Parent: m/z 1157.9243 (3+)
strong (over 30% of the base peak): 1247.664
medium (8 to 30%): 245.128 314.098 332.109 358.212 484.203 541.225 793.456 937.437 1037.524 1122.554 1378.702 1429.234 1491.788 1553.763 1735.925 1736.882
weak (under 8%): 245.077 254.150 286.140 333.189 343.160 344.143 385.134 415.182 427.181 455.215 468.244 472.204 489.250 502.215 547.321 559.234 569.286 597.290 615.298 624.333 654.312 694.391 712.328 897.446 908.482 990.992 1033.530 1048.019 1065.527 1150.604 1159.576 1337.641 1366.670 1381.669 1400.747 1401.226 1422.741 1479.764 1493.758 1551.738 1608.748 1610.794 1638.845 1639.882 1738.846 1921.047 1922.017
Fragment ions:
int. DE 245.077
int. PF 245.128
b3 286.140
int. DES-H2O 314.098
int. DES 332.109
y3 333.189
int. VDE 344.143
int. PFL 358.212
b4 415.182
int. PIED 455.215
b5-H2O 484.203
int. PFLM 489.250
b5 502.215
y5 547.321
b6-H2O 597.290
b6 615.298
y11^2+ 624.333
y6 694.391
int. PERDVD 712.328
y7 793.456
y8 908.482
b17^2+ 990.992
y9 1037.524
y10 1150.604
y11 1247.664
b12 1337.641
y12 1378.702
y24^2+ 1429.234
y13 1491.788
b14 1551.738
y14 1638.845
y15 1735.925
y16 1921.047
Possible sequences:
- AVDESIPQPERDVDK(cam)PFLMPIEDVFTITGR (prob. 65%)
- AVDESIPQPERDVD(cam)KPFLMPIEDVFTITGR (prob. 15%)
The site of the modification is ambiguous.

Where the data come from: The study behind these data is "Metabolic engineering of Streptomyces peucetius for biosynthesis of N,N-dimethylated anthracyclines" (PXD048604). organism=Streptomyces peucetius subsp. caesius. Protease for the digest: trypsin. Acquired on Q Exactive HF with HCD.